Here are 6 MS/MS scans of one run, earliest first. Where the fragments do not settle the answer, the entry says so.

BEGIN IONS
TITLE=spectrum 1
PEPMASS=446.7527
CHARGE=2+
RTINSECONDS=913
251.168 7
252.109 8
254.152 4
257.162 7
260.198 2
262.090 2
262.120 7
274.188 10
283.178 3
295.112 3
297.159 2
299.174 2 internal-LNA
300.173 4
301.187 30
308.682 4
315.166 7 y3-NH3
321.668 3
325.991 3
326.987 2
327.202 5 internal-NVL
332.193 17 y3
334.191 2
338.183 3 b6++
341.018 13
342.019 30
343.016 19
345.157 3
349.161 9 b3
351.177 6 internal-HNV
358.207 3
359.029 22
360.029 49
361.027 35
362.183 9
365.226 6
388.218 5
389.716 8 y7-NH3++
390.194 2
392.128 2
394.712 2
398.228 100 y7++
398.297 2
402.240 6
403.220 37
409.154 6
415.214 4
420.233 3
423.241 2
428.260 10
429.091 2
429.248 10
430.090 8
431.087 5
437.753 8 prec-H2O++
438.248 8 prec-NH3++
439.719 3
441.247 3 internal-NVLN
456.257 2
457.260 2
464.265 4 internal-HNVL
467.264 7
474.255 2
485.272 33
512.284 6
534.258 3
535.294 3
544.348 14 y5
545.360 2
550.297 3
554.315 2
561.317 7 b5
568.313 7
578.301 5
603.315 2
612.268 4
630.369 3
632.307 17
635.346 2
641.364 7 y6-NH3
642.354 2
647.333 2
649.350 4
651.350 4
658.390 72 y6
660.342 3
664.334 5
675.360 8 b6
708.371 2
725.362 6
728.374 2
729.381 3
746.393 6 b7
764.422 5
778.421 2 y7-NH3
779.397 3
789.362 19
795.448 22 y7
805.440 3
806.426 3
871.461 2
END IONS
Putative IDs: {"PHNVLNAK": "99%"}
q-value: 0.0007 | Source protein: Protein translocase subunit SecA (secA, Q1D1H8) | Taxon: Myxococcus xanthus

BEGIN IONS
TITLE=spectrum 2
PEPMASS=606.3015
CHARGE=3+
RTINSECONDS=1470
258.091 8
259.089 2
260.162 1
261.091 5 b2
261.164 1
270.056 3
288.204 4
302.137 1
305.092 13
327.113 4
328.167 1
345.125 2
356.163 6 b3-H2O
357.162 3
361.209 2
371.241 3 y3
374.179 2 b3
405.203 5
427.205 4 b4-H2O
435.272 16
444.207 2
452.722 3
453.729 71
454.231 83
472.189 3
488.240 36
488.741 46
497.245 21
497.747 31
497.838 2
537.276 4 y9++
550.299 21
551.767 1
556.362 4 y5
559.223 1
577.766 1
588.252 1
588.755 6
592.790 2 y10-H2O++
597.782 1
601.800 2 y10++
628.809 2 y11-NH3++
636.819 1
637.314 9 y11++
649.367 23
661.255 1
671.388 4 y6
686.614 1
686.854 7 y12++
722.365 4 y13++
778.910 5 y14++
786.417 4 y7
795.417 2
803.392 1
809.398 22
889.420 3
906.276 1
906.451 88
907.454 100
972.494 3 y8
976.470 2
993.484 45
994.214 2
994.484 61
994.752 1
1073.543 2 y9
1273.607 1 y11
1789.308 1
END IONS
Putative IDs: {"EMLAVAETWDN(deam)GKPVR": "90%"}
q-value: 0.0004 | Source protein: Aldehyde dehydrogenase family protein (MXAN_5040, Q1D2C8) | Taxon: Myxococcus xanthus

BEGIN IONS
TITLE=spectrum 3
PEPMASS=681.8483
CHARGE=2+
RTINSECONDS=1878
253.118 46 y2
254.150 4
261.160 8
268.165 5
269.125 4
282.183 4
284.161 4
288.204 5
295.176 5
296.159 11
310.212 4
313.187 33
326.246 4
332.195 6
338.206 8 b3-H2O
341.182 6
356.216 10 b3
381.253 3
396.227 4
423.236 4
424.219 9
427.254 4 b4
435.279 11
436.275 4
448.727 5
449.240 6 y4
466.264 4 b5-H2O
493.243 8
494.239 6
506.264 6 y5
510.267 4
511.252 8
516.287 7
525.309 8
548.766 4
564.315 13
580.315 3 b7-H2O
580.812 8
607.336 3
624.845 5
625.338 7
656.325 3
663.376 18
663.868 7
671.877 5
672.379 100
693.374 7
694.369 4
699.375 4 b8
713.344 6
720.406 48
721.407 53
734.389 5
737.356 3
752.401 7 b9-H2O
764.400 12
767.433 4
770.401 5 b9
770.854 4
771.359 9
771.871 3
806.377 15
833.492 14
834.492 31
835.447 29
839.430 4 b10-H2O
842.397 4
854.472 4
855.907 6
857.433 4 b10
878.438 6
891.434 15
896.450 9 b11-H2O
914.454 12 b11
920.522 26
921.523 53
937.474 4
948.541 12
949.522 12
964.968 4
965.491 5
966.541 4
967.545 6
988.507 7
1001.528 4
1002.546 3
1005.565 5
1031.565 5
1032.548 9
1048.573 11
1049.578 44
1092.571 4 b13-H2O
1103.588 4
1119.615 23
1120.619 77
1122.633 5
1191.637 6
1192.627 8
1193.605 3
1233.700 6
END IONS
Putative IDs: {"ELLAGGGTASGPVSF": "90%"}
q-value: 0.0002 | Source protein: Vitamin B12-dependent ribonucleotide reductase (MXAN_2925, Q1D887) | Taxon: Myxococcus xanthus

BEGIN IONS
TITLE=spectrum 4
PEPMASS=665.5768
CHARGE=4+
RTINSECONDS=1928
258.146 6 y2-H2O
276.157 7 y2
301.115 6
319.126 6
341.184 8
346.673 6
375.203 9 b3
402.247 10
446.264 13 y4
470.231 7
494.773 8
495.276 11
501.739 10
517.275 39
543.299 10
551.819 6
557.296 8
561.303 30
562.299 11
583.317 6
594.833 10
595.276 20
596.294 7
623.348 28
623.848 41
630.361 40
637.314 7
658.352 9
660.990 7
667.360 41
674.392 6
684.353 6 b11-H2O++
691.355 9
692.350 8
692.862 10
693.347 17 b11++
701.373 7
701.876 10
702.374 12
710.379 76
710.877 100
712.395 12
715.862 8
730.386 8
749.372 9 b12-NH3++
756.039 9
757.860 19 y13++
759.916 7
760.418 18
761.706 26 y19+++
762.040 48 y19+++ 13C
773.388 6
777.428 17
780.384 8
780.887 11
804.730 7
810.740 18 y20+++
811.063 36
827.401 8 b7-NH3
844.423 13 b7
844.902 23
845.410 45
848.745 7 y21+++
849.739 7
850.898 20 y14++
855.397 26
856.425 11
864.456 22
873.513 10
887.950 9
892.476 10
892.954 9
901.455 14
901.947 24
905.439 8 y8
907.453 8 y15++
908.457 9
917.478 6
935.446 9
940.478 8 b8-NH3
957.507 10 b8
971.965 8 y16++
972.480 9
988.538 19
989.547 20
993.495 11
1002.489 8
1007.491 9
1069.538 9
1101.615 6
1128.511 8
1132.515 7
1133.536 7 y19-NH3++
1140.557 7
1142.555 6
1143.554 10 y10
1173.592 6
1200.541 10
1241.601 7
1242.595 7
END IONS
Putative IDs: {"LNFPDKEIWELEHTC(cam)ALDVAEK via the M+2 peak": "80%", "LN(deam)FPDKEIWELEHTC(cam)ALDVAEK via the M+1 peak": "15%"}
Source protein: DNA-binding protein AsgB (asgB, Q1D899) | Taxon: Myxococcus xanthus

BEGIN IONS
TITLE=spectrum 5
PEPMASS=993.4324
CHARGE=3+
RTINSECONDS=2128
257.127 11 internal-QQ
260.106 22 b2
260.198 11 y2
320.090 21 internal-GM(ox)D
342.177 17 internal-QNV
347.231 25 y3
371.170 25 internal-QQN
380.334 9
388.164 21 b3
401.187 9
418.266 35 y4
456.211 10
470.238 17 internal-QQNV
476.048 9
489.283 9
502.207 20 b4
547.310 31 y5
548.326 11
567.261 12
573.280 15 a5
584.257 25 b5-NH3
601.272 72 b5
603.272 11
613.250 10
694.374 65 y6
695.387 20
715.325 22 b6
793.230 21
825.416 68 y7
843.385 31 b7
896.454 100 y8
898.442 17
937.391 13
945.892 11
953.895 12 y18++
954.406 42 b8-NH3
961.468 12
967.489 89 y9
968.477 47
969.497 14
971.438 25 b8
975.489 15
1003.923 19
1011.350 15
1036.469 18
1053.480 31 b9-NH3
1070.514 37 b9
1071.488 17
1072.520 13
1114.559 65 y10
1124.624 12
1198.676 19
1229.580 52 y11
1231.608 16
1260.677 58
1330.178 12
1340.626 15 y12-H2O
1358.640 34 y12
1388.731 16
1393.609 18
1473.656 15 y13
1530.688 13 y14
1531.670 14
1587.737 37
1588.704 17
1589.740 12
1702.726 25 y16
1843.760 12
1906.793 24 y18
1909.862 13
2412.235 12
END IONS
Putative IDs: {"MQQNVNQQVGM(ox)DGGDEDFAAMFEASLK via the M+2 peak": "99%"}
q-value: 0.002 | Source protein: Small ribosomal subunit protein bS1 (rpsA, Q1D5U8) | Taxon: Myxococcus xanthus

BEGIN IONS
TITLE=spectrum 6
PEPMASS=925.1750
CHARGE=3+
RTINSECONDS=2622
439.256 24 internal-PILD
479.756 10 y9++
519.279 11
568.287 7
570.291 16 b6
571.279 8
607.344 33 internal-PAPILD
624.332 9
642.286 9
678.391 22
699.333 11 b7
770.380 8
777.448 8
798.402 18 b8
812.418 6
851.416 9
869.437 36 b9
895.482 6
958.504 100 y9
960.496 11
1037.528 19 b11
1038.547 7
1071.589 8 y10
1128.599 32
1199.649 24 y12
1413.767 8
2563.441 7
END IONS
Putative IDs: {"QVDAGVEVAPAPILDVAGLPNDLMAAVK": "90%"}
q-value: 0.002 | Source protein: Acetyltransferase, GNAT family (MXAN_6704, Q1CXQ2) | Taxon: Myxococcus xanthus

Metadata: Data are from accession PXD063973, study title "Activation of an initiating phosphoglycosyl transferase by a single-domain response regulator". Sample organism: Myxococcus xanthus DK 1622. Recorded for this sample: strain: DK1622 background; material: cells. Digest: trypsin. Mass spectrometer: Orbitrap Exploris 480. Fragmentation method: HCD.